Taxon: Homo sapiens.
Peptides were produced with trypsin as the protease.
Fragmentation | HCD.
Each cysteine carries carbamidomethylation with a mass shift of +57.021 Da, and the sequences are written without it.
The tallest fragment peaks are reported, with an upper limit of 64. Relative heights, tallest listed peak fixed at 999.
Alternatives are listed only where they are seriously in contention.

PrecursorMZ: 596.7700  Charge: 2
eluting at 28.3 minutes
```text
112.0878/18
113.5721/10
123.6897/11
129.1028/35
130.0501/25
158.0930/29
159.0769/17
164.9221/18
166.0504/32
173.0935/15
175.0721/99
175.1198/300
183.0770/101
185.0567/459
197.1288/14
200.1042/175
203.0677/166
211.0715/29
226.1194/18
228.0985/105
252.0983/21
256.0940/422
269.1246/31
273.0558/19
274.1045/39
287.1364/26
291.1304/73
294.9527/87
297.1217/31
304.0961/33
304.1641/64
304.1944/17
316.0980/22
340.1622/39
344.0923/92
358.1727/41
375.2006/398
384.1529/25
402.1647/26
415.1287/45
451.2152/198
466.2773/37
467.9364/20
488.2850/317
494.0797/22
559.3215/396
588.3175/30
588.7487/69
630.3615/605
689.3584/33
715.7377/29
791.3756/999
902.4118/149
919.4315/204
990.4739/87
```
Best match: DSAQ[Deamidated]CAAIAER
ID confidence: secure
Modified residues: deamidation on Q4; Elemental formula: C46H77N15O20S; Matched intensity: 63%; Bonds covered: 8 of 10; Organism: Homo sapiens
Peak identities:
112.0878 → imm R-NH3
158.0930 → y1-NH3
159.0769 → internal SA
175.0721 → a2
175.1198 → y1
185.0567 → b2-H2O
203.0677 → b2
256.0940 → b3-H2O
274.1045 → b3
287.1364 → y2-NH3
304.1641 → y2
358.1727 → y3-NH3
375.2006 → y3
451.2152 → y8-H2O++
488.2850 → y4
559.3215 → y5
630.3615 → y6
902.4118 → y8-NH3
919.4315 → y8
990.4739 → y9